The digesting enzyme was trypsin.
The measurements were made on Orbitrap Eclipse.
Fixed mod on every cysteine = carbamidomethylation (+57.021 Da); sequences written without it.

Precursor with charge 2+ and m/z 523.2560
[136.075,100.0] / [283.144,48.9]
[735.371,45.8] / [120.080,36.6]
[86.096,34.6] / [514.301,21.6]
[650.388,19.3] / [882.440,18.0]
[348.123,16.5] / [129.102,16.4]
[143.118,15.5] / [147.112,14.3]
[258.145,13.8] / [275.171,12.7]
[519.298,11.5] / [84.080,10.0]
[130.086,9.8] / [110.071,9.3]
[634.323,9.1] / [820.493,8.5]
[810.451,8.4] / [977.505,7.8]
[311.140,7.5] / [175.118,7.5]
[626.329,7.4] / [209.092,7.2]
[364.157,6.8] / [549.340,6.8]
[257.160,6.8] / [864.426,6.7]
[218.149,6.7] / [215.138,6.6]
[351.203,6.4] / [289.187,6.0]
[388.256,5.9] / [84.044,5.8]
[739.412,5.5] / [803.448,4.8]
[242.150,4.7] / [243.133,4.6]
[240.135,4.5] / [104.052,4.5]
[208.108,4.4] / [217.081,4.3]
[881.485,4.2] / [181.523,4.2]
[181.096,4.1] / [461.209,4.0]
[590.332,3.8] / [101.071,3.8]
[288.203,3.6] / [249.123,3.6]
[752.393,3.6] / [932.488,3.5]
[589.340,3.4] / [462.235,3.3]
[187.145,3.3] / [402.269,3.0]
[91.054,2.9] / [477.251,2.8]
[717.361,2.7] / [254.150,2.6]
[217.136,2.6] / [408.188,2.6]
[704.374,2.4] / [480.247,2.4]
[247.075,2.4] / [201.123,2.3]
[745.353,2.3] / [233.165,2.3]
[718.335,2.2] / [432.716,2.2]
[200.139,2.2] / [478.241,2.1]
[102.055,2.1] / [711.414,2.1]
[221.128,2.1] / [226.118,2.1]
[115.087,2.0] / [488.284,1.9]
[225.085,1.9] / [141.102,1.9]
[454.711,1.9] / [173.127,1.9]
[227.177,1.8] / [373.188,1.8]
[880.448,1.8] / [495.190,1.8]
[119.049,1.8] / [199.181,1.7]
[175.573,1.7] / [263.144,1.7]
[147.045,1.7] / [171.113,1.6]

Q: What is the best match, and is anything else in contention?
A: YFTDMIQK, probability 99%

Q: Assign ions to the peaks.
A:
- 147.112: y1+
- 275.171: y2+
- 388.256: y3+
- 519.298: y4+
- 634.323: y5+
- 735.371: y6+
- 882.440: y7+
- 311.140: b2+
- 129.102: y1-H2O+
- 130.086: y1-NH3+
- 257.160: y2-H2O+
- 258.145: y2-NH3+
- 717.361: y6-H2O+
- 864.426: y7-H2O+
- 432.716: y7-H2O++
- 283.144: a2+
- 217.081: internal TD
- 221.128: internal FT-CO
- 242.150: internal IQ
- 247.075: internal DM
- 249.123: internal FT
- 348.123: internal TDM
- 373.188: internal MIQ
- 461.209: internal TDMI
- 495.190: internal FTDM
- 84.044: Q-NH3 immonium
- 84.080: K-NH3 immonium
- 86.096: L/I immonium
- 101.071: Q immonium
- 104.052: M immonium
- 120.080: F immonium
- 136.075: Y immonium

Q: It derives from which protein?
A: T-complex protein 1 subunit epsilon (TGME49_202370, S8F368), residues 280 to 287.